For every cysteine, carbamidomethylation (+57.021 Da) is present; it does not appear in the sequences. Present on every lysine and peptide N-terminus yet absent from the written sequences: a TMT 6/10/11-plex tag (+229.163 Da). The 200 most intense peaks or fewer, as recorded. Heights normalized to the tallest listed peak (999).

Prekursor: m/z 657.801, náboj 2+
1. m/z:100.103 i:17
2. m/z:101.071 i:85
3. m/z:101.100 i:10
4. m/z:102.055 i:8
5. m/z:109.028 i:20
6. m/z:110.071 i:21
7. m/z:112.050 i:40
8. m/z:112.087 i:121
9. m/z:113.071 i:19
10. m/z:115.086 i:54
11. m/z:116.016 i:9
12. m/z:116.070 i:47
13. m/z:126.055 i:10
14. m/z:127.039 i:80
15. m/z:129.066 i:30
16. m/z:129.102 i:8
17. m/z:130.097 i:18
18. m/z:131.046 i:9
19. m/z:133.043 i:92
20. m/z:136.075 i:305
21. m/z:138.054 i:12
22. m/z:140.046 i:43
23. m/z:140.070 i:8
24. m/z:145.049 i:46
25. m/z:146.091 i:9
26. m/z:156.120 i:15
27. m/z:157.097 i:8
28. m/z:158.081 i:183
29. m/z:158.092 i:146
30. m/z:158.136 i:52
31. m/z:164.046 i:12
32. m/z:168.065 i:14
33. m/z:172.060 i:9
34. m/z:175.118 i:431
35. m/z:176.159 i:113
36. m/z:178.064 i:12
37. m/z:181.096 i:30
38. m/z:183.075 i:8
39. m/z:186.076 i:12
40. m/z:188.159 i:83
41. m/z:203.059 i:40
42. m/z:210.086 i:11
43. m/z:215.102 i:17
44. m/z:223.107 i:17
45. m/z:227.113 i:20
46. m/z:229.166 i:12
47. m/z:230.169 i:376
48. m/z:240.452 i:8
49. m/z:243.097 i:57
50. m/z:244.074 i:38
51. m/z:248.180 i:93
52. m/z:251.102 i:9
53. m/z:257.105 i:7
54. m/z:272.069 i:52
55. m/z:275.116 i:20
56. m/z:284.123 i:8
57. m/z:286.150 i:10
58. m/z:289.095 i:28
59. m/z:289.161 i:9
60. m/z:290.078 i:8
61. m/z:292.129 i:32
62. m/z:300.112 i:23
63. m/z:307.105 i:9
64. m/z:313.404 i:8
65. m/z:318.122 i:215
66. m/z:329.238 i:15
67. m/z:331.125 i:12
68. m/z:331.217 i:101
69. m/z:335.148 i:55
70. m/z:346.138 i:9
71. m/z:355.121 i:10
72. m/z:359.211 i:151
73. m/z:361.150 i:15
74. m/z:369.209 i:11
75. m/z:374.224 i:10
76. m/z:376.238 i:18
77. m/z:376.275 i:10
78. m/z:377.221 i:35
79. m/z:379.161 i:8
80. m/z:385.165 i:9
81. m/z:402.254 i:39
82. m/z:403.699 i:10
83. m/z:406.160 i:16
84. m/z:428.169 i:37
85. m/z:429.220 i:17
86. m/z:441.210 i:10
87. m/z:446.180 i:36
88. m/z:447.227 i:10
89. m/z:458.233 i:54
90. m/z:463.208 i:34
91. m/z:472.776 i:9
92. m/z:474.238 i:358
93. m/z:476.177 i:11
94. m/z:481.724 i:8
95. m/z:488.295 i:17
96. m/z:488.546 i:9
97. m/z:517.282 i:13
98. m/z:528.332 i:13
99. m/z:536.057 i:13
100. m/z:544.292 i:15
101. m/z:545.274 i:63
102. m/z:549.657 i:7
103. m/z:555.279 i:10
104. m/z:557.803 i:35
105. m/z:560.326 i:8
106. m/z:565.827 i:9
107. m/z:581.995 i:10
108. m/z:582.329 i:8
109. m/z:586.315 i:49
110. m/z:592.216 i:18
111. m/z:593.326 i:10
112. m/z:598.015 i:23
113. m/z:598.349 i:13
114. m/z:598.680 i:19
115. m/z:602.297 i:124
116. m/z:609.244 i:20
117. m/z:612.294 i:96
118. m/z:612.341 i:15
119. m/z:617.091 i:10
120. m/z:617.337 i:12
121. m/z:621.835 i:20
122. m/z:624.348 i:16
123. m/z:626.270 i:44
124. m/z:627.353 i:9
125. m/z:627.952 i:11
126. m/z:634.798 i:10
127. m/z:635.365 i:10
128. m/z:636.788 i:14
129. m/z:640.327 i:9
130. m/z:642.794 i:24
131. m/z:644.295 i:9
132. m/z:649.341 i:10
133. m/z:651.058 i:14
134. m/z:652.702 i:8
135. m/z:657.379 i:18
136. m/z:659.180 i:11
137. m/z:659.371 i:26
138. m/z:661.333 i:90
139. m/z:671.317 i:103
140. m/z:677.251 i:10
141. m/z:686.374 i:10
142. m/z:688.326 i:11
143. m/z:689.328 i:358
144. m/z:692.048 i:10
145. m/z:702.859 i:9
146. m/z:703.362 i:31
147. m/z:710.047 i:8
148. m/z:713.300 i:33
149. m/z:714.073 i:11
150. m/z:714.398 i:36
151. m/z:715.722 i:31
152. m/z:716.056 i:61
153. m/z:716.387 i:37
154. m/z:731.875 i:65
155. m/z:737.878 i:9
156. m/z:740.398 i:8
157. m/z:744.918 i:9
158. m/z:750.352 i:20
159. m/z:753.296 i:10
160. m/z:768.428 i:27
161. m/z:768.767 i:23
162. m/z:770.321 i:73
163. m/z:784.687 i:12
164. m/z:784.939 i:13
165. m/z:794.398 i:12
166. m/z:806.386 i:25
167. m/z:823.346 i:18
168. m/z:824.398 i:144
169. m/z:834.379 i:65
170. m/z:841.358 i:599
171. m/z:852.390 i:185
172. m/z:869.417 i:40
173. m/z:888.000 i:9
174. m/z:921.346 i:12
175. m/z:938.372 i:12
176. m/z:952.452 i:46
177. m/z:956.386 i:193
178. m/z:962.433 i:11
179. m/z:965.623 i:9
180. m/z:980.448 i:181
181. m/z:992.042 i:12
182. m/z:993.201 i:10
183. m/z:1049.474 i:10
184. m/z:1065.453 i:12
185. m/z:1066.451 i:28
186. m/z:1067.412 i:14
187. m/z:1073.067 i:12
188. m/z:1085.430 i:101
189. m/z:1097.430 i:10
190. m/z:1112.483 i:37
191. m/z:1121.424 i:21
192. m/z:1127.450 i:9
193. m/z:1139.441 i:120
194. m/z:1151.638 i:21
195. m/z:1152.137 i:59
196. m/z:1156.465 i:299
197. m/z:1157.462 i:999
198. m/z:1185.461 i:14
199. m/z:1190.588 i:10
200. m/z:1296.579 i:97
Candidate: EDAGSYQCR
Confidence: 99%
Calculated mass: 1313.5873 Da | Share of listed intensity explained: 51% | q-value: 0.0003 | Protein's organism: Nematostella vectensis | Neutral mass: 1313.587 Da
Explained peaks: 101.071 -> Imm-Q, 102.055 -> Imm-E, 112.087 -> Imm-R-NH3, 129.066 -> AG internal, 133.043 -> Imm-C(cam), 136.075 -> Imm-Y, 158.092 -> y1-NH3, 175.118 -> y1, 223.107 -> SY-CO internal, 230.169 -> whole tag, 251.102 -> SY internal, 289.095 -> QC internal, 292.129 -> YQ internal, 318.122 -> y2-NH3, 331.125 -> DAGS internal, 331.217 -> a1, 335.148 -> y2, 359.211 -> b1, 361.150 -> SYQ-H2O internal, 379.161 -> SYQ internal, 446.180 -> y3-NH3, 463.208 -> y3, 474.238 -> b2, 517.282 -> a3, 545.274 -> b3, 602.297 -> b4, 609.244 -> y4-NH3, 626.270 -> y4, 661.333 -> a5, 671.317 -> b5-H2O, 689.328 -> b5, 713.300 -> y5, 753.296 -> y6-NH3, 770.321 -> y6, 823.346 -> y7-H2O, 824.398 -> a6, 834.379 -> b6-H2O, 841.358 -> y7, 852.390 -> b6, 938.372 -> y8-H2O, 952.452 -> a7, 956.386 -> y8, 962.433 -> b7-H2O, 980.448 -> b7

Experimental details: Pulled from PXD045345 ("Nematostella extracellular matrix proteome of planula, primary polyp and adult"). Material from Nematostella vectensis was analysed. Mesoglea decellularized with N-lauryl-sarcosinate and water washes; proteins solubilized in 1 M DTT at 90 °C, TCA precipitated, SP3 trypsin digestion, TMT10plex labelling pooled as TMT9plex, offline high pH RP fractionation, LC-MS/MS on Q Exactive. The proteins underwent trypsin digestion. What were the spectra measured on? Q Exactive.